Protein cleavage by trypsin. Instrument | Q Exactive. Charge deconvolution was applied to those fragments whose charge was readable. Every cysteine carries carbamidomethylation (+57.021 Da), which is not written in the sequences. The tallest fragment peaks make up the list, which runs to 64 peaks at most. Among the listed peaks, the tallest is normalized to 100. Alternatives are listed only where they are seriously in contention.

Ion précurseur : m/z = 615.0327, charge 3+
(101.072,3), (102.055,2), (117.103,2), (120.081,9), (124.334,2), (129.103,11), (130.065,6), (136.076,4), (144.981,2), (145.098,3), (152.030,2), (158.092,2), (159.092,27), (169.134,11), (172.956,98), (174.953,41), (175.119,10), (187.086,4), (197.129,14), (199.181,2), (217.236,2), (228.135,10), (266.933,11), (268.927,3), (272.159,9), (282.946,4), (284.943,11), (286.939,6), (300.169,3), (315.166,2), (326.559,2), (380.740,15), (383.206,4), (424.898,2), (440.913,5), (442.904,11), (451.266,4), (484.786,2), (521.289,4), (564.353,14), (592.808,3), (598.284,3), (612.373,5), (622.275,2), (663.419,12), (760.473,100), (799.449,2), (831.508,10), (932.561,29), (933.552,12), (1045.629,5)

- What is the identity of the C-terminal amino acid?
  Arginine (R).

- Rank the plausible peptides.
  1. VQSALLWLTAPVLLYR - 0.99

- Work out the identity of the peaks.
  101.072 imm Q, 136.076 imm Y, 158.092 y1-NH3, 159.092 imm W, 169.134 internal PV-CO, 175.119 y1, 197.129 internal PV, 228.135 b2, 272.159 internal SAL, 300.169 internal LW, 315.166 b3, 380.740 y6²⁺, 451.266 y3, 564.353 y4, 612.373 b6, 663.419 y5, 760.473 y6, 831.508 y7, 932.561 y8

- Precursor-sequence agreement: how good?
  The m/z calculates to 615.0329, so the error is -0.3 ppm.